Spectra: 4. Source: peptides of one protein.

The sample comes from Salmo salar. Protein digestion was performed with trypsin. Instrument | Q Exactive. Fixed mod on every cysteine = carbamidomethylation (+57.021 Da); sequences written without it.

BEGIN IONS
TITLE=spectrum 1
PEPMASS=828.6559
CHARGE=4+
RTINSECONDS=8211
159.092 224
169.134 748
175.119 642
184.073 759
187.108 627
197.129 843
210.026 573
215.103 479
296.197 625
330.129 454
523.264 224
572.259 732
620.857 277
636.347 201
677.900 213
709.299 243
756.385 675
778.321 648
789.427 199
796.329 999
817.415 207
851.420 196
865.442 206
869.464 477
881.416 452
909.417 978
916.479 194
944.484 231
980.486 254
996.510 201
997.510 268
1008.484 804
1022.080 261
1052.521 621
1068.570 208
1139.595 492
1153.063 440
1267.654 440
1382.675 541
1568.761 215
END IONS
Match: RFEEM(ox)SIVPVVYNYWDQAAQIALHMER
P(correct): 0.99
Identified fragments: 796.329: b6, 909.417: b7, 197.129: internal VP, 1008.484: b8, 169.134: internal VP-CO, 572.259: y4, 756.385: y6, 778.321: b6-H2O, 175.119: y1, 296.197: internal VPV, 1052.521: y26(3+), 1382.675: y12, 1139.595: y10, 869.464: y7, 881.416: a7, 1267.654: y11, 997.510: y8, 980.486: y8-NH3, 709.299: b5, 944.484: b8-CH4SO, 159.092: immonium W, 1568.761: y13, 1068.570: y9

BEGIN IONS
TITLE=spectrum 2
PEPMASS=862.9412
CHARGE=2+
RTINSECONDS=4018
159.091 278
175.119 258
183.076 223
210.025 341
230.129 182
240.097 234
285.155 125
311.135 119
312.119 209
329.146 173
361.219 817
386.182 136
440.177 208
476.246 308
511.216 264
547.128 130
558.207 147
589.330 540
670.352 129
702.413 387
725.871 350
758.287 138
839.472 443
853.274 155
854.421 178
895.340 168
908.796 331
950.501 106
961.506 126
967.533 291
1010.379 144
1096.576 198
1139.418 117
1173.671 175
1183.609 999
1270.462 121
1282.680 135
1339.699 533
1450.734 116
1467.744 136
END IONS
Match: WAQGVSEQHIIDSVR
P(correct): 0.99
Identified fragments: 1183.609: y10, 361.219: y3, 589.330: y5, 1339.699: y12, 839.472: y7, 702.413: y6, 725.871: y13-NH3(2+), 476.246: y4, 967.533: y8, 159.091: immonium W, 175.119: y1, 1096.576: y9, 230.129: a2, 854.421: precursor-NH3(2+), 1467.744: y13, 386.182: b3, 1282.680: y11, 670.352: y12(2+), 285.155: internal QGV, 1450.734: y13-NH3, 950.501: y8-NH3

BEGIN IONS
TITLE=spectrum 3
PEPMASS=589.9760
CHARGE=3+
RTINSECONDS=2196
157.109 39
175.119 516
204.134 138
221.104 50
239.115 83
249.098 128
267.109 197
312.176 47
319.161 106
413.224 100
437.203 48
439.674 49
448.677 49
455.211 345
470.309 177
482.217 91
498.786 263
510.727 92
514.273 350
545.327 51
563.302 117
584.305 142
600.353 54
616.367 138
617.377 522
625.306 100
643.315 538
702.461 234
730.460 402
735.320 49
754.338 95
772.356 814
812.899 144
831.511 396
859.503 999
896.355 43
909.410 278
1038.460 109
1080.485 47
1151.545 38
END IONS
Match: RVTLFLEHEETTHR
P(correct): 0.99
Identified fragments: 859.503: b7, 772.356: y6, 643.315: y5, 617.377: b5, 175.119: y1, 730.460: b6, 831.511: a7, 514.273: y4, 455.211: y7(2+), 909.410: y7, 498.786: b8(2+), 702.461: a6, 267.109: internal EH, 470.309: b4, 584.305: precursor-NH3(3+), 249.098: internal EH-H2O, 563.302: b9(2+), 1038.460: y8, 413.224: y3, 625.306: y5-H2O, 510.727: y8-H2O(2+), 239.115: internal TH, 600.353: b5-NH3, 221.104: internal TH-H2O, 312.176: y2, 157.109: y1-H2O, 1151.545: y9

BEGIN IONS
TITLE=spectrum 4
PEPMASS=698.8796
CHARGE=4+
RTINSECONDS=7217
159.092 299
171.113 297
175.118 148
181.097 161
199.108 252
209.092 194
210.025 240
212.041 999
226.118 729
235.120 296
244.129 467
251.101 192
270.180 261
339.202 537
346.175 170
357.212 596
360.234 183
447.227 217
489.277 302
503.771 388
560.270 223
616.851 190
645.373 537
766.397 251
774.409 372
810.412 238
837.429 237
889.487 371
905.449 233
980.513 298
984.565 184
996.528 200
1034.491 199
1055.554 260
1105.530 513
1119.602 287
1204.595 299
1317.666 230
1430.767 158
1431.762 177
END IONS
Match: DKLPTFVDVPHLLLVAEMEGVEGRK
P(correct): 0.99
Identified fragments: 226.118: b2-H2O, 357.212: b3, 339.202: b3-H2O, 645.373: y6, 1105.530: y10, 244.129: b2, 774.409: y7, 889.487: y16(2+), 489.277: y4, 1204.595: y11, 171.113: internal VA, 235.120: internal PH, 1119.602: y20(2+), 199.108: internal PT, 905.449: y8, 1317.666: y12, 560.270: internal PTFVD, 996.528: y18(2+), 1034.491: y9, 360.234: y3, 1431.762: y13 isotope, 346.175: internal PTF, 181.097: internal PT-H2O, 1430.767: y13

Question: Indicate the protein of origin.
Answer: Complement C4 (LOC106573398, A0ABM3EVL7).